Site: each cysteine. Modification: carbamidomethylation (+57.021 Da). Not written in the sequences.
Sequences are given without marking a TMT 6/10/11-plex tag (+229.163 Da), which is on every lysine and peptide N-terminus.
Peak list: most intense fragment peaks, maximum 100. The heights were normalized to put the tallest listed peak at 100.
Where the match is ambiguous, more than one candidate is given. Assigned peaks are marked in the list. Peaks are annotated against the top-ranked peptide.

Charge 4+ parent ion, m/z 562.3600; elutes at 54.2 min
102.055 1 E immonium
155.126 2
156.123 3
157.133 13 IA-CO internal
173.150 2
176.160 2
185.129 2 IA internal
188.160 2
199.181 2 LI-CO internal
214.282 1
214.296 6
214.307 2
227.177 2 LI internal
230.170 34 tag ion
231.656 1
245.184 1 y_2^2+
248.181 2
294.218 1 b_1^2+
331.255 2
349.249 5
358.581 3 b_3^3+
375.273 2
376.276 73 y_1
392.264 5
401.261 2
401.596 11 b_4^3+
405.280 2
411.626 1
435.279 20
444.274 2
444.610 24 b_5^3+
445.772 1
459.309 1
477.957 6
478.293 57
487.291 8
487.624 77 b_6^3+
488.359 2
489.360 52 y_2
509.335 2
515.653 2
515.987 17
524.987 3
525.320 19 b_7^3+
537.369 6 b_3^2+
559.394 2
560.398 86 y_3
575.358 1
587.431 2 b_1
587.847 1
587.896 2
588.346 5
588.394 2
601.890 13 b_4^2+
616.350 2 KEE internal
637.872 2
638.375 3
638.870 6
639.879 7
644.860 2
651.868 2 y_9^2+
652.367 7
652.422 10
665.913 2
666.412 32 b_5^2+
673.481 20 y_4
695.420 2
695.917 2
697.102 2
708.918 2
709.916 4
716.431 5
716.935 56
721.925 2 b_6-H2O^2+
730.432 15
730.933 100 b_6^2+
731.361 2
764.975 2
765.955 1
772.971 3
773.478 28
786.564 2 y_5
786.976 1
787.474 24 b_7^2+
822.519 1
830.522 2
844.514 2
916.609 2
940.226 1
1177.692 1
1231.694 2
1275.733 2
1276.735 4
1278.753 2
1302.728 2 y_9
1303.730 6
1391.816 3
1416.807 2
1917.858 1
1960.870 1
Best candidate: KKEEEELIALK
Posterior probability: 99%
Formula: C91[13C]16H184N18[15N]4O28; Calculated mass: 2245.4069 Da; Order taken from the database: none

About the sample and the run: The material is from Mus musculus. Enzyme: trypsin. The mass spectrometer was Q Exactive HF.